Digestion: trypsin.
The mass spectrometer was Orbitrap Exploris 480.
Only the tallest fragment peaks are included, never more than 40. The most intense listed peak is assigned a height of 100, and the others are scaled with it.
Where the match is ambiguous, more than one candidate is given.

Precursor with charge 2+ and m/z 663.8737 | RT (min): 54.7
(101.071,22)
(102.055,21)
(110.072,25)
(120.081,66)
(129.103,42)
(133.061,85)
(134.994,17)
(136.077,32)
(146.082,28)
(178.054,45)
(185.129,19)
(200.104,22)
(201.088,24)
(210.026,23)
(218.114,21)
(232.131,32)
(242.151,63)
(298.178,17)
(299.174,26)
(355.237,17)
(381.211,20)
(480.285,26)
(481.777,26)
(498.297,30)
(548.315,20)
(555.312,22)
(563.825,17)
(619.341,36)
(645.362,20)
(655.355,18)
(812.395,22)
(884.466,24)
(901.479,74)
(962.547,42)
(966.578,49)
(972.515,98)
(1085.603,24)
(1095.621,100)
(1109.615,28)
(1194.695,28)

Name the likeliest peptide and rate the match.
AGLLAGDRLVEVN
How sure: confident

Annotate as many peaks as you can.
133.061 -> y1, 232.131 -> y2, 901.479 -> y8, 972.515 -> y9, 1085.603 -> y10, 242.151 -> b3, 355.237 -> b4, 966.578 -> b10, 1095.621 -> b11, 548.315 -> b11^2, 1194.695 -> b12, 555.312 -> y5-H2O, 101.071 -> a2, 185.129 -> internal LA, 102.055 -> E immonium

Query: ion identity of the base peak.
Peak m/z 1095.621 -> b11: the first 11 residues (AGLLAGDRLVE), charge 1+.

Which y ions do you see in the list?
y1, y2, y8, y9 and y10.

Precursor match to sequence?
The m/z should be 663.8724 in theory, so the error is +1.9 ppm.

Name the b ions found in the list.
b3, b4, b10, b11 and b12.